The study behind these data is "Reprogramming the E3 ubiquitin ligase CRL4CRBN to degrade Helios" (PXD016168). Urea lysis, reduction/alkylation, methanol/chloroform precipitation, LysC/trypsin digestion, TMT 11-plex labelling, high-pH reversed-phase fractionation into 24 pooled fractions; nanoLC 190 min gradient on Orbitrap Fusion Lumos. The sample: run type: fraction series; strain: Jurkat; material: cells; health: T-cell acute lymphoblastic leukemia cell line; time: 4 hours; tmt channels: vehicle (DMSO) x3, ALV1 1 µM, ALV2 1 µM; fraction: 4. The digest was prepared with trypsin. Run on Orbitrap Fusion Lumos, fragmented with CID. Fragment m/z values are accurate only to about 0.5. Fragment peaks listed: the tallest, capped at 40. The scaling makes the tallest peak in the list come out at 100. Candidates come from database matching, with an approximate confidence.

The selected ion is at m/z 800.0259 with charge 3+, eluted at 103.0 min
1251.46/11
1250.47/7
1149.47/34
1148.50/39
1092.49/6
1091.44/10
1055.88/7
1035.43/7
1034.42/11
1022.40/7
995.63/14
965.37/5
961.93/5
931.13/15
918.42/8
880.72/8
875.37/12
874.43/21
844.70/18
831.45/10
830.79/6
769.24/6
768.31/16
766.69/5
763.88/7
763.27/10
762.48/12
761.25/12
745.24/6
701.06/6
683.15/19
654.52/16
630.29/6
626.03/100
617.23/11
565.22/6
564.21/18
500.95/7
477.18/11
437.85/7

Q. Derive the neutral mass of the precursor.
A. With 1.00728 as the proton mass, (m/z − 1.00728) × 3 = 2397.056 Da.

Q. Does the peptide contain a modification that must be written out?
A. Yes, specifically a TMT 6/10/11-plex tag on the N-terminus, carbamidomethylation on C7 and carbamidomethylation on C12.

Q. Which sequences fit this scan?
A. (+229.16)-GDVEMLC(+57.02)GGPPC(+57.02)QGFSGMNR (99%)

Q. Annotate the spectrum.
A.
ion	m/z
y4	477.18
y5	564.21
y5 13C	565.22
y11-NH3 2+ or y11-H2O 2+	617.23
y11 2+	626.03
b4	630.29
y12 2+	654.52
y13 2+	683.15
b5	761.25
y7	768.31
y7 13C	769.24
b14 2+	844.70
b6	874.43
b6 13C	875.37
b7	1034.42
b7 13C	1035.43
b8	1091.44
b8 13C	1092.49
b9	1148.50
b9 13C	1149.47
y11	1250.47

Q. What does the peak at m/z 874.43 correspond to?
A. The peak at m/z 874.43 is assigned to b6, which represents the first 6 residues (GDVEML), charge 1+.

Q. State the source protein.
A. DNA (cytosine-5)-methyltransferase 1 (DNMT1, P26358), residues 1215 to 1234.

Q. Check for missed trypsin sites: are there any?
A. Count: 0.

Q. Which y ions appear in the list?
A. y4, y5, y7, y11, y12 and y13.